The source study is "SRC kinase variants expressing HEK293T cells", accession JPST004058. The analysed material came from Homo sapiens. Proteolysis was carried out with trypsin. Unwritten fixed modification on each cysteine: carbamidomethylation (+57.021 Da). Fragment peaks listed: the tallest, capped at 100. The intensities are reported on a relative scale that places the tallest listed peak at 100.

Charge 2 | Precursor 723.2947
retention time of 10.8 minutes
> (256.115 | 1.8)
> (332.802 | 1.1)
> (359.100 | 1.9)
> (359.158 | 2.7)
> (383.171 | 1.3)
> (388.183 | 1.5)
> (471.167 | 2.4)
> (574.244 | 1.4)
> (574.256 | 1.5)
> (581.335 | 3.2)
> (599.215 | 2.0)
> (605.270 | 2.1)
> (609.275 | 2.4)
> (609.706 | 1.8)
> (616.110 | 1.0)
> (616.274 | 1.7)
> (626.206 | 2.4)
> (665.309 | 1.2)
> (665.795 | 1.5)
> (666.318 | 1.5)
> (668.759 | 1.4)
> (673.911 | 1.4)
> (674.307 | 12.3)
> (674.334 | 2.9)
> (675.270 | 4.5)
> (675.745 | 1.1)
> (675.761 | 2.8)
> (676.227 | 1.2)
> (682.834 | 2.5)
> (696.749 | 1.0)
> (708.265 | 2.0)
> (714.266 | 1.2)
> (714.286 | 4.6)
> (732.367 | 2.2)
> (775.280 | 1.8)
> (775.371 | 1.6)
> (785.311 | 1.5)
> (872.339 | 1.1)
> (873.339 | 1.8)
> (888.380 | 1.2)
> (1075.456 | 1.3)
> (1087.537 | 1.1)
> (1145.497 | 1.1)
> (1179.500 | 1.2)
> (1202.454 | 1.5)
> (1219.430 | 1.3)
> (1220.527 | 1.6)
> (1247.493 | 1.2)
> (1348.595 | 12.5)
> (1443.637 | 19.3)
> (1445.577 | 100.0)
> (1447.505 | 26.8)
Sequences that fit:
  KDDSQSLADDS[+79.9663]GK, probability 90%
Precursor error: +2.0 ppm; Intensity explained: 50%; Protein: AT-rich interactive domain-containing protein 1B (ARID1B, Q8NFD5); Residues the ladder does not order: K1-D2, S4-Q5, L7-D10, S11-K13
Ions assigned:
* 1445.58 = precursor
* 674.31 = precursor-H3PO4^2
* 714.29 = precursor-H2O^2
* 359.16 = b3
* 785.31 = y7
* 388.18 = y4-H3PO4
* 1202.45 = y11
* 574.24 = b5
* 1075.46 = b10
* 872.34 = y8